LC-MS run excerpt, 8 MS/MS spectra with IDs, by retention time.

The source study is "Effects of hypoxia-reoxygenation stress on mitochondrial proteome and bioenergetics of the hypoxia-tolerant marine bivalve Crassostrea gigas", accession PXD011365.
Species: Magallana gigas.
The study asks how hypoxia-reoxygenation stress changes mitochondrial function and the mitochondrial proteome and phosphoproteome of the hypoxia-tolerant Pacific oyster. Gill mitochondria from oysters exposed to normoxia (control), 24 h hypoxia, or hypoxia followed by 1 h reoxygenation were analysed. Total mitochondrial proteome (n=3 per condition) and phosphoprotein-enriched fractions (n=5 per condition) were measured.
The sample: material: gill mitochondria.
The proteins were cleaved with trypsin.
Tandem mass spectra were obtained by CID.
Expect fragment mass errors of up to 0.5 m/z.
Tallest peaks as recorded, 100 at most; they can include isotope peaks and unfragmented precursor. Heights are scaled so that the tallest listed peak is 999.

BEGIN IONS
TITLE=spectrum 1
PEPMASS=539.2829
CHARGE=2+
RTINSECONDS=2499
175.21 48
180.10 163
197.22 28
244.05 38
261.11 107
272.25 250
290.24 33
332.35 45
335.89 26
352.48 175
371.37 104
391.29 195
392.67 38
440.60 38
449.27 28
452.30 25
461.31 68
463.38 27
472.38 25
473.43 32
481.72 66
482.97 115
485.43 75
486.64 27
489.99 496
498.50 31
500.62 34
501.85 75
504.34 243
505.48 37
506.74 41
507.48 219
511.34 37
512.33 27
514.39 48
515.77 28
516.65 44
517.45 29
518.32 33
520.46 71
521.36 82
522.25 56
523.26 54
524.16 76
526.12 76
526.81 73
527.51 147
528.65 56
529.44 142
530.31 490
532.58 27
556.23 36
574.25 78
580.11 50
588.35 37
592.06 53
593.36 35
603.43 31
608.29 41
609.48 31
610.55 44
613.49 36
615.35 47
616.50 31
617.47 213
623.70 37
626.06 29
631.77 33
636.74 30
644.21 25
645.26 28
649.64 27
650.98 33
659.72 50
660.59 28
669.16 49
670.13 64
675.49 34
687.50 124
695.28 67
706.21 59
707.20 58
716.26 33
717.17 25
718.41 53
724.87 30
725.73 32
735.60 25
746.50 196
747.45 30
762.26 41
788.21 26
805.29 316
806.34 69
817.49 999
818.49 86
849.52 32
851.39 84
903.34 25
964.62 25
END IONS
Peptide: LM[+15.9949]AELLTDR
How sure: firm
Fragment matches: 175.21 is y(1); 290.24 is y(2); 391.29 is y(3); 504.34 is y(4); 617.47 is y(5); 746.50 is y(6); 817.49 is y(7); 964.62 is y(8); 482.97 is y(8)++; 261.11 is b(2); 461.31 is b(4); 687.50 is b(6); 272.25 is y(2)-H2O; 530.31 is prec-H2O++; 505.48 is y(4) isotope; 747.45 is y(6) isotope; 818.49 is y(7) isotope

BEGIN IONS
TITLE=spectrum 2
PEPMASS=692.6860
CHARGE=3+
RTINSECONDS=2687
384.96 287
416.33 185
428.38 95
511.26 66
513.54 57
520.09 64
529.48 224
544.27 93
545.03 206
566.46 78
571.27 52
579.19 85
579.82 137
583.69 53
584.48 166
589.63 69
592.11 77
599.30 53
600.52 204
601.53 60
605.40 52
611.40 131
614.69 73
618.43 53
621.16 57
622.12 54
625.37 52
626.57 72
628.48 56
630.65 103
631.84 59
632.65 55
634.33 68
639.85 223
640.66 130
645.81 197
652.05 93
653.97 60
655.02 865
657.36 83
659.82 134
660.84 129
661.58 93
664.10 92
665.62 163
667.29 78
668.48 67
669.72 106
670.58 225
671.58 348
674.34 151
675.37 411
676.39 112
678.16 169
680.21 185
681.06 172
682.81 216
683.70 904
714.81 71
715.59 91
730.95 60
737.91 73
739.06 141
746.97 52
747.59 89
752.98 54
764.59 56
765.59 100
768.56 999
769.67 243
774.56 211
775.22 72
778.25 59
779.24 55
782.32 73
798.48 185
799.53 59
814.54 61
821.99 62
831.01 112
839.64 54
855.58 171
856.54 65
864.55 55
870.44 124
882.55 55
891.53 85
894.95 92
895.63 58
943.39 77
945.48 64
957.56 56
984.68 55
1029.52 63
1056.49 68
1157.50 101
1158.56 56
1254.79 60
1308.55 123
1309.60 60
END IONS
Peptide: ALKEAADVM[+15.9949]M[+15.9949]ESPAAIQLR
How sure: firm
Fragment matches: 416.33 is y(3); 529.48 is y(4); 600.52 is y(5); 671.58 is y(6); 768.56 is y(7); 384.96 is y(7)++; 855.58 is y(8); 428.38 is y(8)++; 984.68 is y(9); 639.85 is y(11)++; 746.97 is y(13)++; 882.55 is y(16)++; 513.54 is b(5); 584.48 is b(6); 798.48 is b(8); 945.48 is b(9); 611.40 is b(11)++; 1308.55 is b(12); 655.02 is b(12)++; 739.06 is b(14)++; 774.56 is b(15)++; 831.01 is b(16)++; 894.95 is b(17)++; 765.59 is b(15)-H2O++; 601.53 is y(5) isotope; 769.67 is y(7) isotope; 799.53 is b(8) isotope; 856.54 is y(8) isotope; 1309.60 is b(12) isotope

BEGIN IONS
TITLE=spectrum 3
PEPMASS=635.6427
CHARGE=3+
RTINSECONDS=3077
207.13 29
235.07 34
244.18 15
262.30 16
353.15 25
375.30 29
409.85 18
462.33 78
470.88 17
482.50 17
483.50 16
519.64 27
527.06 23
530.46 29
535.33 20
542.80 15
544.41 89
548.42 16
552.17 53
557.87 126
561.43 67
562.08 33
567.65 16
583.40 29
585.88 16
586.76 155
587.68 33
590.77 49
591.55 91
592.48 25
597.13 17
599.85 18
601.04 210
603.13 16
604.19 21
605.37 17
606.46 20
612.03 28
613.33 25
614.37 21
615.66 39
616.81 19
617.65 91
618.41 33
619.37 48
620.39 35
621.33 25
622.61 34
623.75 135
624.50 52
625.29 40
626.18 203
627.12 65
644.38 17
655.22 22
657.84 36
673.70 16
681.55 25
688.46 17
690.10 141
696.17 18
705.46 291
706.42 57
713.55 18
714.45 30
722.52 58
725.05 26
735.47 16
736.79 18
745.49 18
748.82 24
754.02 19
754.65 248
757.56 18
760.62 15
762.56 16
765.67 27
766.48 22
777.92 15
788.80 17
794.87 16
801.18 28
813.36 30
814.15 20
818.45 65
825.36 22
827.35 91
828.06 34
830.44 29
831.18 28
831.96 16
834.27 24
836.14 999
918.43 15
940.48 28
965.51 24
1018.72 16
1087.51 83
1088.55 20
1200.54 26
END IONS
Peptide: AYYEQERFINESLSR
How sure: firm
Fragment matches: 375.30 is y(3); 462.33 is y(4); 705.46 is y(6); 818.45 is y(7); 965.51 is y(8); 561.43 is y(9)++; 626.18 is y(10)++; 690.10 is y(11)++; 754.65 is y(12)++; 836.14 is y(13)++; 557.87 is y(13)+++; 235.07 is b(2); 940.48 is b(7); 1087.51 is b(8); 544.41 is b(8)++; 1200.54 is b(9); 601.04 is b(9)++; 657.84 is b(10)++; 722.52 is b(11)++; 207.13 is a(2); 706.42 is y(6) isotope; 1088.55 is b(8) isotope

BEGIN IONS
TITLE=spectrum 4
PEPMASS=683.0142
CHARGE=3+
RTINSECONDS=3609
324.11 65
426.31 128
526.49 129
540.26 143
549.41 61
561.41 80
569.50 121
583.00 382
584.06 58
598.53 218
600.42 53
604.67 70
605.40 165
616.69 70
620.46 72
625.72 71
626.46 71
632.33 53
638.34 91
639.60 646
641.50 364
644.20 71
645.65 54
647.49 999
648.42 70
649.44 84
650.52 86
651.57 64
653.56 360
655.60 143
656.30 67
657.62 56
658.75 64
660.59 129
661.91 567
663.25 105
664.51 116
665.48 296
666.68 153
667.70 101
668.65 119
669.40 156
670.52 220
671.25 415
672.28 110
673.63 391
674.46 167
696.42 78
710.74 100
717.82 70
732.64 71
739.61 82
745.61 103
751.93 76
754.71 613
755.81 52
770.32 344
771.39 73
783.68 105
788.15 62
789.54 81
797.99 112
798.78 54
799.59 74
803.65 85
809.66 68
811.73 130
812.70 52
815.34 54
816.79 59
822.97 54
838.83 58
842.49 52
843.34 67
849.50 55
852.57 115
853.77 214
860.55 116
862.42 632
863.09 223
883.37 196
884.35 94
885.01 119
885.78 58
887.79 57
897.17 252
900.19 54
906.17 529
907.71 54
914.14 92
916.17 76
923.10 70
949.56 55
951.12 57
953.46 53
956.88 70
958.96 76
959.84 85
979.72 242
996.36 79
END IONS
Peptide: KSPLPKEAEALLTESESM[+15.9949]A
How sure: firm
Fragment matches: 324.11 is y(3); 540.26 is y(5); 669.40 is y(6); 770.32 is y(7); 883.37 is y(8); 996.36 is y(9); 811.73 is y(15)++; 959.84 is y(18)++; 426.31 is b(4); 526.49 is b(10)++; 583.00 is b(11)++; 639.60 is b(12)++; 754.71 is b(14)++; 797.99 is b(15)++; 862.42 is b(16)++; 906.17 is b(17)++; 979.72 is b(18)++; 653.56 is b(18)+++; 745.61 is b(14)-H2O++; 897.17 is b(17)-H2O++; 771.39 is y(7) isotope; 884.35 is y(8) isotope

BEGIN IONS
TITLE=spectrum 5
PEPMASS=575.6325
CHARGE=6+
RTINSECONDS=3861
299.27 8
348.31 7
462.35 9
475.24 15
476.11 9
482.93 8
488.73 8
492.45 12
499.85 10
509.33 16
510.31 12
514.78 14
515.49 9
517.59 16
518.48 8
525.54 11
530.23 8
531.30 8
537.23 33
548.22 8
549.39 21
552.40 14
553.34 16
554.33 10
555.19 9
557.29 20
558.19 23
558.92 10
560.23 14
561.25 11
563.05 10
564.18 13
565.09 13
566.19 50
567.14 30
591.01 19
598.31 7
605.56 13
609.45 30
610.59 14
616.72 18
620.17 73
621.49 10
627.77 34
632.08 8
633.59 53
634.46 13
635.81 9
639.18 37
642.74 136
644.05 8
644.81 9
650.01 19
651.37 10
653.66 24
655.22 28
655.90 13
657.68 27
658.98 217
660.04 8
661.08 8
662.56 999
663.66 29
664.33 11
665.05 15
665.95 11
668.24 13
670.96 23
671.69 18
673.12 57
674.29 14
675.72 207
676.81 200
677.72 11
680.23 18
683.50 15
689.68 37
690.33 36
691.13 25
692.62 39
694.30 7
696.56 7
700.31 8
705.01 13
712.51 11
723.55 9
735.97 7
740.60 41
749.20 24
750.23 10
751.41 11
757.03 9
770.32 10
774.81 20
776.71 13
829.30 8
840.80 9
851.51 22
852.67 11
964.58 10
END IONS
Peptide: AAVIHGSDLRDM[+15.9949]TPAQIDEVLKNHSEIVFAR
How sure: good
Fragment matches: 549.39 is b(6)

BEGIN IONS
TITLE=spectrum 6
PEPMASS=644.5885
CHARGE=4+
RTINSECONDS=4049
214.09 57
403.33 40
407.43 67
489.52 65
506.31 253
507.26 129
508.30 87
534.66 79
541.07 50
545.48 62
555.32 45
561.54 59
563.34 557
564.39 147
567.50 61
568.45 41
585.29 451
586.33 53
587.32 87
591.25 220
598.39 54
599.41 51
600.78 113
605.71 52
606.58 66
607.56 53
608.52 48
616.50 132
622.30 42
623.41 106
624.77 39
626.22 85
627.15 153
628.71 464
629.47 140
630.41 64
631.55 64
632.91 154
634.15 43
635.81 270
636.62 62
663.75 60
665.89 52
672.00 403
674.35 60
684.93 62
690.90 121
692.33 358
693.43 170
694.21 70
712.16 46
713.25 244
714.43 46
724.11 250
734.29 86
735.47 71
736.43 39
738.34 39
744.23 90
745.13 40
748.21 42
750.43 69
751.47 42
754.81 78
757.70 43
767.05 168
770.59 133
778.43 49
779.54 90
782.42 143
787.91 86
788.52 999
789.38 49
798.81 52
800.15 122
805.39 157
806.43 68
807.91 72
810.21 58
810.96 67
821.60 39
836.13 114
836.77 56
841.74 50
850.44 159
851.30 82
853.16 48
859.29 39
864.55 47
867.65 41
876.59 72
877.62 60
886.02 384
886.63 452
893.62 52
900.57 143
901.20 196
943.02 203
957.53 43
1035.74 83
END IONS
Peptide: NVPELKFEDKAVEVTALEGVEMK
How sure: firm
Fragment matches: 506.31 is y(4); 563.34 is y(5); 692.33 is y(6); 805.39 is y(7); 876.59 is y(8); 214.09 is b(2); 957.53 is b(8); 600.78 is b(10)++; 800.15 is b(14)++; 850.44 is b(15)++; 886.02 is b(16)++; 591.25 is b(16)+++; 628.71 is b(17)+++; 672.00 is b(18)+++; 1035.74 is b(19)++; 690.90 is b(19)+++; 767.05 is b(21)+++; 674.35 is y(6)-H2O; 788.52 is y(21)+++ or y(7)-NH3; 564.39 is y(5) isotope; 693.43 is y(6) isotope; 806.43 is y(7) isotope

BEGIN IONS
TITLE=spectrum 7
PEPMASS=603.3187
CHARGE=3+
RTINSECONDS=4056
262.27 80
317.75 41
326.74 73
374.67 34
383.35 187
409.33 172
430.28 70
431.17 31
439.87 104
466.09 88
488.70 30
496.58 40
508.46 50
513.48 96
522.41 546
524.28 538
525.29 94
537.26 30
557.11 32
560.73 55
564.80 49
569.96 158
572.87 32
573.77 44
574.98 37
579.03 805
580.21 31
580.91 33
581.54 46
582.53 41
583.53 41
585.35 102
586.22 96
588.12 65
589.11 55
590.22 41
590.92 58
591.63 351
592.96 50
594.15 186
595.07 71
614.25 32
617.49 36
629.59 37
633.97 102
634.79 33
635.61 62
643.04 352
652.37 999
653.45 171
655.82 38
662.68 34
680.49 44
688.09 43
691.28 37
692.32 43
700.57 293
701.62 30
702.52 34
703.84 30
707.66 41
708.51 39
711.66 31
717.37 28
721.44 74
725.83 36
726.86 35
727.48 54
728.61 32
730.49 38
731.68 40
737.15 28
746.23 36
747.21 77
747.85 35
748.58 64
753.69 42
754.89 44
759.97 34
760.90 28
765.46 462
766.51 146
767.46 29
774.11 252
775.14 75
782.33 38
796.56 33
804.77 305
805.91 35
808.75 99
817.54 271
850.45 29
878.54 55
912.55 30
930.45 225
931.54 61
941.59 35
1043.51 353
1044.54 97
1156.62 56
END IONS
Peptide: SLTKEEELLLQDFSR
How sure: firm
Fragment matches: 262.27 is y(2); 524.28 is y(4); 652.37 is y(5); 765.46 is y(6); 383.35 is y(6)++; 878.54 is y(7); 439.87 is y(7)++; 804.77 is y(13)++; 430.28 is b(4); 930.45 is b(8); 466.09 is b(8)++; 1043.51 is b(9); 522.41 is b(9)++; 1156.62 is b(10); 579.03 is b(10)++; 643.04 is b(11)++; 700.57 is b(12)++; 774.11 is b(13)++; 513.48 is b(9)-H2O++; 569.96 is b(10)-H2O++; 633.97 is b(11)-H2O++; 808.75 is b(14)-H2O++; 409.33 is y(3) or b(7)++; 817.54 is b(7) or b(14)++; 525.29 is y(4) isotope; 653.45 is y(5) isotope; 766.51 is y(6) isotope; 931.54 is b(8) isotope; 1044.54 is b(9) isotope

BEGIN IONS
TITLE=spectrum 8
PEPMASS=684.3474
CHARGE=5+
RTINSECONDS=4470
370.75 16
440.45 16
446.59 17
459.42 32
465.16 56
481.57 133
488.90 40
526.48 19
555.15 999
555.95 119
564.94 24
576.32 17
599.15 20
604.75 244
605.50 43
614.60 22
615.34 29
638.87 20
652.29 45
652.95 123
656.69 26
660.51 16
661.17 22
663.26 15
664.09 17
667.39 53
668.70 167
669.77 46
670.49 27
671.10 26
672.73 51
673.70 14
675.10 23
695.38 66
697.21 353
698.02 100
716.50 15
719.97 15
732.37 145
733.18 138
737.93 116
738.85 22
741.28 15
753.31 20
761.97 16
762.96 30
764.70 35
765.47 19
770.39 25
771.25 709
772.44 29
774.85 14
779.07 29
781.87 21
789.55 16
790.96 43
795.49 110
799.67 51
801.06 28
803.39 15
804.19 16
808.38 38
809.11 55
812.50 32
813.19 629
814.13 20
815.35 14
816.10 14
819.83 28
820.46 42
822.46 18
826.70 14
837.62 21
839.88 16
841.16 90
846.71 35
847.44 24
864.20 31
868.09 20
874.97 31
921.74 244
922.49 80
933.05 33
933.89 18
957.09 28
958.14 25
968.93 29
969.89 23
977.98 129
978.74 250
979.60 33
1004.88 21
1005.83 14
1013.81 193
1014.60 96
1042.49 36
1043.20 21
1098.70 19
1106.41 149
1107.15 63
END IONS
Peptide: GLASTLGEKEDHIM[+15.9949]VEDLAGQVFGPLEFSRR
How sure: good
Fragment matches: 481.57 is y(8)++; 555.15 is y(9)++; 668.70 is y(11)++; 697.21 is y(12)++; 921.74 is b(17)++; 977.98 is b(18)++; 1013.81 is b(19)++; 1106.41 is b(21)++; 737.93 is b(21)+++